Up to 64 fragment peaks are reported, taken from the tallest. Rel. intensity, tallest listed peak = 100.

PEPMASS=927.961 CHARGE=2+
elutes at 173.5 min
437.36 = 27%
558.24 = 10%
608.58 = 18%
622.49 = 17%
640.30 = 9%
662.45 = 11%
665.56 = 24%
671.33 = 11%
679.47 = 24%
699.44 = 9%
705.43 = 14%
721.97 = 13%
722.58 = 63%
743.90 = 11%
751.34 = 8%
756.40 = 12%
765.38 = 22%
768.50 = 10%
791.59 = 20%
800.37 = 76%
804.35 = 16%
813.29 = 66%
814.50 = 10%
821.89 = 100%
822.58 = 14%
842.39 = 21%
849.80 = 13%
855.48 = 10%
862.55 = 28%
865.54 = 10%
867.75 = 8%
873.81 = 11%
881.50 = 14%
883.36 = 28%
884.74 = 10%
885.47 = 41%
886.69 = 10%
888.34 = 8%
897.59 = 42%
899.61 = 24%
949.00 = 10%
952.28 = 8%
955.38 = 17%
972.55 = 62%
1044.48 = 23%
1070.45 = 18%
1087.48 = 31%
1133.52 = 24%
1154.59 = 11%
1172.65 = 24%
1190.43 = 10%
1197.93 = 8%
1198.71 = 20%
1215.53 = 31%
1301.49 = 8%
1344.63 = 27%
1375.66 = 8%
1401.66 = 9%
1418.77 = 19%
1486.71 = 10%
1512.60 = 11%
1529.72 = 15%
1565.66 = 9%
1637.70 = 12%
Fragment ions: 437.36 = y3, 665.56 = y5, 722.58 = y6, 885.47 = y7, 972.55 = y8, 1087.48 = y9, 1215.53 = y10, 1344.63 = y11, 1529.72 = y13, 765.38 = y13++, 821.89 = y14++, 640.30 = b6, 768.50 = b7, 883.36 = b8, 1133.52 = b10, 1190.43 = b11, 1418.77 = b13, 1565.66 = b14, 705.43 = y6-NH3, 867.75 = y7-H2O, 955.38 = y8-NH3, 1070.45 = y9-NH3, 1512.60 = y13-NH3, 622.49 = b6-H2O, 751.34 = b7-NH3, 865.54 = b8-H2O, 1172.65 = b11-H2O, 1401.66 = b13-NH3, 608.58 = y10++ or y4
Putative peptide: IVLGQEQDSYGGK[+43.0058]FDR (0.90)
Share of listed intensity explained: 54% | Bond coverage: 11 of 15 | Neutral mass: 1853.907 Da

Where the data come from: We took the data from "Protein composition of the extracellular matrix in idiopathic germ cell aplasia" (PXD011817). Material from Homo sapiens was analysed. Experimental condition: material: testis decellularized extracellular matrix; clinical group: idiopathic non-obstructive azoospermia; extract: urea/thiourea/CHAPS/Zwittergent solubilized ECM proteins, tryptic FASP digest. For digestion, trypsin was used. MS instrument: LTQ Orbitrap. Fragments were measured at unit resolution, so match them within 0.5 m/z.